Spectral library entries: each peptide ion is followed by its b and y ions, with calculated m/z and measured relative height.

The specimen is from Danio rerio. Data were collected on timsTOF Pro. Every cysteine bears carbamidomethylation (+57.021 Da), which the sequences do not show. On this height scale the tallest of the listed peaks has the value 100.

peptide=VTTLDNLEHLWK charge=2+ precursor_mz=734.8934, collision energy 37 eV
201.123, 56.7 b2; 302.171, 26.7 b3; 333.192, 76.7 y2; 446.276, 70.0 y3;
530.282, 10.0 b5; 583.335, 60.0 y4; 644.325, 35.5 b6; 712.378, 43.3 y5;
757.409, 100.0 b7; 825.462, 25.6 y6; 886.452, 30.0 b8; 939.505, 56.7 y7;
1023.511, 23.3 b9; 1054.532, 35.5 y8; 1136.595, 11.1 b10; 1167.616, 55.6 y9;
1268.663, 45.6 y10

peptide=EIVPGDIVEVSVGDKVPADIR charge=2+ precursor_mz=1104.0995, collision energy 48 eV
243.134, 47.5 b2; 288.203, 100.0 y2; 342.202, 45.0 b3; 474.267, 42.5 y4;
496.277, 32.5 b5; 571.320, 33.7 y5; 611.304, 25.0 b6; 670.388, 38.7 y6;
724.388, 51.3 b7; 798.483, 17.5 y7; 823.456, 73.7 b8; 913.510, 25.0 y8;
952.499, 43.8 b9; 970.532, 42.5 y9; 1051.567, 48.8 b10; 1138.599, 12.5 b11;
1156.632, 58.7 y11; 1384.743, 35.0 y13

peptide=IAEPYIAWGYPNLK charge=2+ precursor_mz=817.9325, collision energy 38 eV
260.197, 27.1 y2; 314.171, 39.6 b3; 411.224, 11.5 b4; 471.293, 100.0 y4;
574.287, 27.1 b5; 634.356, 42.7 y5; 687.371, 49.0 b6; 691.377, 61.5 y6;
758.408, 40.6 b7; 877.457, 57.3 y7; 944.488, 22.9 b8; 948.494, 38.5 y8;
1061.578, 28.1 y9; 1164.572, 11.5 b10; 1321.694, 25.0 y11

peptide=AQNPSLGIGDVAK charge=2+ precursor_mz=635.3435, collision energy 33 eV
200.103, 60.9 b2; 218.150, 39.8 y2; 314.146, 100.0 b3; 317.218, 48.4 y3;
432.245, 18.8 y4; 489.267, 95.3 y5; 498.231, 33.6 b5; 602.351, 39.8 y6;
611.315, 21.1 b6; 659.372, 50.8 y7; 668.336, 10.9 b7; 772.456, 35.2 y8;
781.420, 7.0 b8; 838.442, 7.0 b9; 859.488, 16.4 y9; 956.541, 30.5 y10;
1070.584, 14.8 y11

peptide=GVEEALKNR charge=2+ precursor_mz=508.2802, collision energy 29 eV
286.140, 12.7 b3; 289.162, 22.0 y2; 415.182, 21.3 b4; 417.257, 37.3 y3;
486.219, 8.7 b5; 530.341, 94.0 y4; 601.378, 65.3 y5; 730.421, 65.3 y6;
841.441, 6.7 b8; 859.463, 100.0 y7